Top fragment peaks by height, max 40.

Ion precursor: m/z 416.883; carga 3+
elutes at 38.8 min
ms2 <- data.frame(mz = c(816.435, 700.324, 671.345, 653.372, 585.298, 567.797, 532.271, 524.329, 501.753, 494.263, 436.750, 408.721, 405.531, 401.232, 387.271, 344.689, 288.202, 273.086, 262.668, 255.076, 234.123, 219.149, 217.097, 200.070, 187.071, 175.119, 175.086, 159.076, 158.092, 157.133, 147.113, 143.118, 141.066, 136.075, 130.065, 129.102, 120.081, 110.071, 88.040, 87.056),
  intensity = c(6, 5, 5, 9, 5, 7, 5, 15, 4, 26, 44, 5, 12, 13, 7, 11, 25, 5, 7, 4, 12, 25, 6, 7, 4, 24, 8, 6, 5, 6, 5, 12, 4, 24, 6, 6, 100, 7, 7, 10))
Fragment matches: a1 at 87.056, imm D at 88.040, imm F at 120.081, y1-NH3 at 158.092, int(DA-CO) at 159.076, y1 at 175.119, int(DA) at 187.071, a2 at 234.123, y2 at 288.202, y5^2+ at 344.689, y6^2+ at 401.232, y7^2+ at 436.750, y8^2+ at 494.263, y4 at 532.271, y9^2+ at 567.797, y5-NH3 at 671.345
Ranking:
1) NFDAIRDELR: 99%
Molecular formula: C53H85N17O18
Calculated monoisotopic mass: 1247.6258 Da
Bond coverage: 8 of 9
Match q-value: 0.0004
Species: Phaeodactylum tricornutum
Measured neutral mass: 1247.627 Da

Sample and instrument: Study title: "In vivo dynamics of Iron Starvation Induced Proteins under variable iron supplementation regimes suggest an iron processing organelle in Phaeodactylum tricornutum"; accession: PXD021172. Sample organism: Phaeodactylum tricornutum. Proteolytic enzyme: trypsin. Acquired on Q Exactive Plus.